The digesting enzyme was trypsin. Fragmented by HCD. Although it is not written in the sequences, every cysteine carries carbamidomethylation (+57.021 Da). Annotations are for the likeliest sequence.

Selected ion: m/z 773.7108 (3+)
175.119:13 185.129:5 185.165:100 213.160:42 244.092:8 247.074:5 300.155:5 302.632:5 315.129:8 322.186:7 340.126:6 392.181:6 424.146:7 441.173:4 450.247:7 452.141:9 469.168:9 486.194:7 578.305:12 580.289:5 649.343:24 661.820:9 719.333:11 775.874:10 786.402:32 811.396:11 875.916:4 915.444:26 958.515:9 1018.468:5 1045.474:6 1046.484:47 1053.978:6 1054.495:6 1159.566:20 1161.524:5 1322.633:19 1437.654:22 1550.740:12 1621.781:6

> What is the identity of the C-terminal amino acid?
R (arginine).

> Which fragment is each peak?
{"175.119": "y(1)+ +R", "322.186": "y(2)+ +F", "450.247": "y(3)+ +Q", "578.305": "y(4)+ +Q", "649.343": "y(5)+ +A", "786.402": "y(6)+ +H", "915.444": "y(7)+ +E", "1046.484": "y(8)+ +M", "1159.566": "y(9)+ +I", "580.289": "y(9)++", "1322.633": "y(10)+ +Y", "661.820": "y(10)++", "1437.654": "y(11)+ +D", "719.333": "y(11)++", "1550.740": "y(12)+ +L", "775.874": "y(12)++", "1621.781": "y(13)+ +A", "811.396": "y(13)++", "875.916": "y(14)++ +E", "1018.468": "y(17)++ +GNN", "1053.978": "y(18)++ +A", "213.160": "b(2)+ +VI", "1045.474": "y(18)-NH3++", "185.165": "a(2)+", "185.129": "internal IA", "244.092": "internal NE", "300.155": "internal ALD", "315.129": "internal NEA", "392.181": "internal LDY"}

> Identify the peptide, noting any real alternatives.
- VIAGNNEALDYIMEHAQQFR (prob. 0.99)

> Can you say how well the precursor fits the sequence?
The calculated m/z equals 773.7111; accordingly, the error equals -0.3 ppm.

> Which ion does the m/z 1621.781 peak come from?
Peak at m/z 1621.781, assigned y(13)+: the last 13 residues (ALDYIMEHAQQFR), charge 1+.

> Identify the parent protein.
Malonyl coenzyme A acyl carrier protein transacylase (EmuJ_000839400, A0A068Y7M9), residues 230 to 249.